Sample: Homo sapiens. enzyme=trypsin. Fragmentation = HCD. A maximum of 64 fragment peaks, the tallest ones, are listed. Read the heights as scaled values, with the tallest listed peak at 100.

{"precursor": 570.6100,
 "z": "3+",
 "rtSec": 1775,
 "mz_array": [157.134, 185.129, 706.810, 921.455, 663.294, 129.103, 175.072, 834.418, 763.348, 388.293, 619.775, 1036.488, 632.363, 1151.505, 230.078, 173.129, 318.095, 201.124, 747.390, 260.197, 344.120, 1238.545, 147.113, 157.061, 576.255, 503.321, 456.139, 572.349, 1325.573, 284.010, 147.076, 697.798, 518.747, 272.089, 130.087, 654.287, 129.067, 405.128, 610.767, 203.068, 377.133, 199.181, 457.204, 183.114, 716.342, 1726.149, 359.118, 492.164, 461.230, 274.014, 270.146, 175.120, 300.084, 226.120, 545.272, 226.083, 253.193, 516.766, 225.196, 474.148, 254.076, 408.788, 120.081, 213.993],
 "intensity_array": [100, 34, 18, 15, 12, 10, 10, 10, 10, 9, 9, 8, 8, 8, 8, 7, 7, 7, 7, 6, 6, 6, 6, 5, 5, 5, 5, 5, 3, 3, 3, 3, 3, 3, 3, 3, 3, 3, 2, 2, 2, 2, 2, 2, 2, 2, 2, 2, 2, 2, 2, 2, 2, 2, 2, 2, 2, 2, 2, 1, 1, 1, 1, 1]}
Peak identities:
y1 147.113
y2 260.197
y3 388.293
y4 503.321
y5 632.363
y6 747.390
y7 834.418
y8 921.455
y8^2 461.230
y9 1036.488
y9^2 518.747
y10 1151.505
y10^2 576.255
y11 1238.545
y11^2 619.775
y12 1325.573
y12^2 663.294
y13^2 706.810
y14^2 763.348
b2 185.129
y1-18 129.103
y1-17 130.087
y11-18^2 610.767
y12-18^2 654.287
y13-18^2 697.798
a2 157.134
int(SS-28) 147.076
int(SS-18) 157.061
int(IS-28) 173.129
int(SS) 175.072
int(IS-18) 183.114
int(IS) 201.124
int(SD) 203.068
int(SDD-18) 300.084
int(SDD) 318.095
int(SSSD) 377.133
int(SSDD) 405.128
Putative IDs:
1. AIISSSDDSSDEDKLK (0.99)
Mass error: +4.6 ppm | Share of listed intensity explained: 85% | Measured neutral mass: 1708.808 Da